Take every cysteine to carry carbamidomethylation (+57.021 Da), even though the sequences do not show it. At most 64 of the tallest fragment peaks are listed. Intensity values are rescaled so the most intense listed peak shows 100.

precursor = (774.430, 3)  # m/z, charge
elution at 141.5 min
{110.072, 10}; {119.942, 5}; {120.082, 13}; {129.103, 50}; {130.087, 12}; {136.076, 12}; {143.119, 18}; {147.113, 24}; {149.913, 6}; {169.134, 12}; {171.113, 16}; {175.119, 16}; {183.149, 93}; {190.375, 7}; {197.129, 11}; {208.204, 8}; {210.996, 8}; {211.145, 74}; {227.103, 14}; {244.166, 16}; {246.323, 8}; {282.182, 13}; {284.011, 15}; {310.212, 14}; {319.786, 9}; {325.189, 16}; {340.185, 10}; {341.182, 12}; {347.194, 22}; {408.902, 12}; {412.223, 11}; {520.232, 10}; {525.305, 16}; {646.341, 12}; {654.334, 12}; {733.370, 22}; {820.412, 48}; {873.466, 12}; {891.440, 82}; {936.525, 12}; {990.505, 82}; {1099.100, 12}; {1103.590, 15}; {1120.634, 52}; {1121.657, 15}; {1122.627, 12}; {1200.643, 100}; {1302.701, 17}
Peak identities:
129.10	y(1)-H2O+
130.09	y(1)-NH3+
143.12	VA-CO internal
147.11	y(1)+
169.13	PV-CO internal
171.11	VA internal
183.15	a(2)+
197.13	PV internal
211.15	b(2)+
227.10	PE internal
310.21	PIV internal
325.19	PVQ internal
340.19	b(3)+
347.19	y(3)+
525.31	b(5)+
646.34	y(6)+
733.37	y(7)+
820.41	y(8)+
891.44	y(9)+
990.51	y(10)+
1103.59	y(11)+
1120.63	b(11)+
1200.64	y(12)+
Candidates, best first:
1) LPEGKPVQVATPIVASSEAVAEK picked at isotope +1 0.90
PTMs: none; Formula: C103H174N26O34; Calculated mass: 2319.2686 Da; Share of listed intensity explained: 74%; Source protein: Rab11 family-interacting protein 5 (RAB11FIP5, Q9BXF6); Species: Homo sapiens; Neutral mass: 2320.268 Da (M+1 peak)

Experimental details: Biological source: Homo sapiens. Sample details: strain: HEK293T; material: cells; method: Q Exactive, data-dependent MS/MS. Digestion of the proteins employed trypsin. MS2 fragmentation method: HCD.